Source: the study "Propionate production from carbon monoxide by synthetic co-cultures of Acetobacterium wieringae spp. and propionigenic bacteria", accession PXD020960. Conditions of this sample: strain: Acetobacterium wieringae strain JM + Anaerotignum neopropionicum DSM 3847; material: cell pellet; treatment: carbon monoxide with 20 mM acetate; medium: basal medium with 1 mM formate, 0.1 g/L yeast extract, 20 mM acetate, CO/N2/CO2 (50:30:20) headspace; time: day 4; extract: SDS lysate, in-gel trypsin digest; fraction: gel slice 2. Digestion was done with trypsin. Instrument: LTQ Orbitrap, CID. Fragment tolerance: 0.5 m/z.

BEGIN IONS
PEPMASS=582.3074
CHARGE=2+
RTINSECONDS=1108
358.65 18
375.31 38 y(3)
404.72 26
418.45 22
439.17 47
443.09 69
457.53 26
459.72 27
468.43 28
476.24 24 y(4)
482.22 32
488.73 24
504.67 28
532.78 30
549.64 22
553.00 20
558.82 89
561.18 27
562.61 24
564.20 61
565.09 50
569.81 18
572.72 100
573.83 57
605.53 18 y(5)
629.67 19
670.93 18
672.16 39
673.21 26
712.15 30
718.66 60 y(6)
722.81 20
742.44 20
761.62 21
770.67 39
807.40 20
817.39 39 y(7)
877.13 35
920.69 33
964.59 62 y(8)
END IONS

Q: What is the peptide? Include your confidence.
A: AQM[+15.9949]VIETSLR
Reliability: almost certain

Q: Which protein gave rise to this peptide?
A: Aminotransferase class I/II-fold pyridoxal phosphate-dependent enzyme (LNN31_13345, A0ABY6HB71, Acetobacterium wieringae), residues 4 to 13 (other genes whose proteins hold it: 2).

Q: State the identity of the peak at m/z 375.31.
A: What appears at m/z 375.31 is y(3), namely the last 3 residues (SLR), charge 1+.